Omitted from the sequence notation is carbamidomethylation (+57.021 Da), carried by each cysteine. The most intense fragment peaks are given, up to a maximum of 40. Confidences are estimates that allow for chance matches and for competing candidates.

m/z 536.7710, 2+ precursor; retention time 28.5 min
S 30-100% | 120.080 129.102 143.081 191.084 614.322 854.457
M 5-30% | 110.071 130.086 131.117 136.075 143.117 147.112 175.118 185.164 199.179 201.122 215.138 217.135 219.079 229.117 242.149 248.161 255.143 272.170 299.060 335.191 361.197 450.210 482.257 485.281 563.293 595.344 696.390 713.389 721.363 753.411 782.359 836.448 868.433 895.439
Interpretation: SMTGTIFSTK (confidence 0.99)
Mods: none
Theoretical neutral mass: 1071.5270 Da
Stretches of unproven order: S1-M2
Fragment annotation: 147.112: y1 +K, 248.161: y2 +T, 335.191: y3 +S, 482.257: y4 +F, 595.344: y5 +I, 696.390: y6 +T, 753.411: y7 +G, 854.457: y8 +T, 219.079: b2 +SM, 129.102: y1-H2O, 130.086: y1-NH3, 836.448: y8-H2O, 191.084: a2, 120.080: imm(F)

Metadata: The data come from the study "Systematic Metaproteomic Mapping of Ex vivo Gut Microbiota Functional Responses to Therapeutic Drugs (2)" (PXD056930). Digestion of the proteins employed trypsin. Precursors were fragmented using HCD; instrument: Orbitrap Exploris 480.